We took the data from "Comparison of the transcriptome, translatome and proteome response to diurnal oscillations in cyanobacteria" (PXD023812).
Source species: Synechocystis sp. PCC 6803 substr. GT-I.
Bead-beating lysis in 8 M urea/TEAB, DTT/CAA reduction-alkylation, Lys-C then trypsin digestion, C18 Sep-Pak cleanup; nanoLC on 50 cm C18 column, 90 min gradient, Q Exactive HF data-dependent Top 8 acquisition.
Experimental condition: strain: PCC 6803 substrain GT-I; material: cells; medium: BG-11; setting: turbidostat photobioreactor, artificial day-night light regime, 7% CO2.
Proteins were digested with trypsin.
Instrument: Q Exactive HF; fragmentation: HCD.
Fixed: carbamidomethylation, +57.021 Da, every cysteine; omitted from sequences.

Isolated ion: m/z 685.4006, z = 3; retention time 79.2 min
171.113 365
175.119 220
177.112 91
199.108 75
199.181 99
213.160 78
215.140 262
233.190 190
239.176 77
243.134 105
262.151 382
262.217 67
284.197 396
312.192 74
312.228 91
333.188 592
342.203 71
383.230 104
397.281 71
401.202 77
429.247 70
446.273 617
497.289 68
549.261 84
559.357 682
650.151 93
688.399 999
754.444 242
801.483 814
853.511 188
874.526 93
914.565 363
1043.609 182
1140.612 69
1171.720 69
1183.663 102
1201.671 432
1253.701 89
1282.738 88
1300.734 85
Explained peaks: 175.119 y1 +R, 262.151 y2 +S, 333.188 y3 +A, 446.273 y4 +L, 559.357 y5 +L, 688.399 y6 +E, 801.483 y7 +L, 914.565 y8 +L, 1043.609 y9 +E, 1201.671 y11 +GT, 171.113 b2 +VA, 284.197 b3 +I, 397.281 b4 +L, 754.444 b9, 853.511 b10 +V, 1253.701 b14, 429.247 y4-NH3, 1183.663 y11-H2O, 1282.738 y12-H2O, 215.140 int(EL-CO), 243.134 int(EL), 401.202 int(GTEL)
Leading candidate: VAILGATGAVGTELLELLASR (prob. 99%)
PTMs: none; Precursor mass error: +0.8 ppm; Intensity explained: 82%; Backbone bonds with an ion: 14 of 20; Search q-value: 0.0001; Order not shown by the fragments: V1-A2, G5-A9, G11-T12